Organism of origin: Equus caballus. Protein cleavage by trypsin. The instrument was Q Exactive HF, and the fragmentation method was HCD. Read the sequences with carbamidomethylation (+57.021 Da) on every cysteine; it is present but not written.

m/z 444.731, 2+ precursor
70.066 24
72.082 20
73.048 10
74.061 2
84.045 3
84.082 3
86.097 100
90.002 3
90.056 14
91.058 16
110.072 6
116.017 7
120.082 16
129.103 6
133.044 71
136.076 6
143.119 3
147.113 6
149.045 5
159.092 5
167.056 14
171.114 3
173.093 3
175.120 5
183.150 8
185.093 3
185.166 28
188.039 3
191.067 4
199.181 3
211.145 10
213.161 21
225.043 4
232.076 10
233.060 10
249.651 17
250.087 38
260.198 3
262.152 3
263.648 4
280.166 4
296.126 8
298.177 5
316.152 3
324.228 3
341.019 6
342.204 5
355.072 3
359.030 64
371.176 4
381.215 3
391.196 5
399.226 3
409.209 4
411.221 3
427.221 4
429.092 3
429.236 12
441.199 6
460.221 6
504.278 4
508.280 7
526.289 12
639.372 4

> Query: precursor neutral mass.
Evaluating 2 × (m/z − 1.00728) gives 887.447 Da.

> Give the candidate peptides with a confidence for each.
IVESPLCA
Reliability: almost certain, 99%

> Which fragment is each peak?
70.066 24 immonium P
72.082 20 immonium V
73.048 10 ?
74.061 2 ?
84.045 3 immonium E-H2O
84.082 3 ?
86.097 100 immonium L/I
90.002 3 ?
90.056 14 y1
91.058 16 ?
110.072 6 ?
116.017 7 ?
120.082 16 ?
129.103 6 ?
133.044 71 immonium C(cam)
136.076 6 ?
143.119 3 ?
147.113 6 ?
149.045 5 ?
159.092 5 ?
167.056 14 ?
171.114 3 ?
173.093 3 ?
175.120 5 ?
183.150 8 internal PL-CO
185.093 3 internal SP
185.166 28 a2
188.039 3 ?
191.067 4 ?
199.181 3 ?
211.145 10 internal PL
213.161 21 b2
225.043 4 ?
232.076 10 y2-H2O
233.060 10 ?
249.651 17 ?
250.087 38 y2
260.198 3 ?
262.152 3 ?
263.648 4 ?
280.166 4 internal SPL-H2O
296.126 8 ?
298.177 5 internal SPL
316.152 3 internal VES
324.228 3 ?
341.019 6 ?
342.204 5 b3
355.072 3 ?
359.030 64 ?
371.176 4 internal PLC
381.215 3 ?
391.196 5 ?
399.226 3 ?
409.209 4 ?
411.221 3 b4-H2O
427.221 4 internal ESPL
429.092 3 ?
429.236 12 b4
441.199 6 ?
460.221 6 y4
504.278 4 ?
508.280 7 b5-H2O
526.289 12 b5
639.372 4 b6

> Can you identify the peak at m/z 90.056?
The ion observed at m/z 90.056 is y1. It represents the last residue (A), charge 1+.

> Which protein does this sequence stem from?
Uteroglobin (SCGB1A1A, I1VZ96), residues 84 to 91.

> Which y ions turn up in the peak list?
y1, y2 and y4.

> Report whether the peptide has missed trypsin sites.
No missed sites.